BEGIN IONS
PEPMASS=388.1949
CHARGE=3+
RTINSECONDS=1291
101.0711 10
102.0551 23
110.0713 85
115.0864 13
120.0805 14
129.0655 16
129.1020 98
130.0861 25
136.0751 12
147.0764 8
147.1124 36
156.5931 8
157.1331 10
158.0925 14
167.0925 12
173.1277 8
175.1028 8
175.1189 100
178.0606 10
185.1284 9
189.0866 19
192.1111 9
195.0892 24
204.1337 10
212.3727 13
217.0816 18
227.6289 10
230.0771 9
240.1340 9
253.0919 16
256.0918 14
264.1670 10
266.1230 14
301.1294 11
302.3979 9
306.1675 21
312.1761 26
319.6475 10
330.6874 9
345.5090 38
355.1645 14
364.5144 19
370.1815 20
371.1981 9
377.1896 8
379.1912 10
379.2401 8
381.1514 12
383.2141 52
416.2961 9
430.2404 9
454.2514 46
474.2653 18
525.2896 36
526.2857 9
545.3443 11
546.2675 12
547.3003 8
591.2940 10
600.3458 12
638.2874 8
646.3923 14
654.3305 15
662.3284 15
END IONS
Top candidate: AGHDKEAAAHR
How sure: 0.99
Calculated monoisotopic mass: 1161.5639 Da | Backbone bonds with an ion: 10 of 10 | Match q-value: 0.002 | Specificity: one end was not made by the enzyme | Residues whose order the peaks leave open: none
Peak annotations: 175.12: y1, 312.18: y2, 156.59: y2++, 383.21: y3, 192.11: y3++, 454.25: y4, 227.63: y4++, 525.29: y5, 654.33: y6, 345.51: y9+++, 546.27: y10++, 364.51: y10+++, 129.07: b2, 266.12: b3, 381.15: b4, 638.29: b6, 319.65: b6++, 355.16: b7++, 158.09: y1-NH3, 101.07: a2, 167.09: internal-GH-CO, 195.09: internal-GH, 253.09: internal-HD, 102.06: imm E, 110.07: imm H, 526.29: y5 M+1

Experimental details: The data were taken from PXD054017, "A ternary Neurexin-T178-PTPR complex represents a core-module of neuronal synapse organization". Species listed for the study: Mus musculus and Rattus norvegicus. Recorded for this sample: material: brain membrane fraction; treatment: none (input membranes); method: Q Exactive HF-X, HCD top25. Protease for the digest: trypsin. Note that fragmentation was by HCD.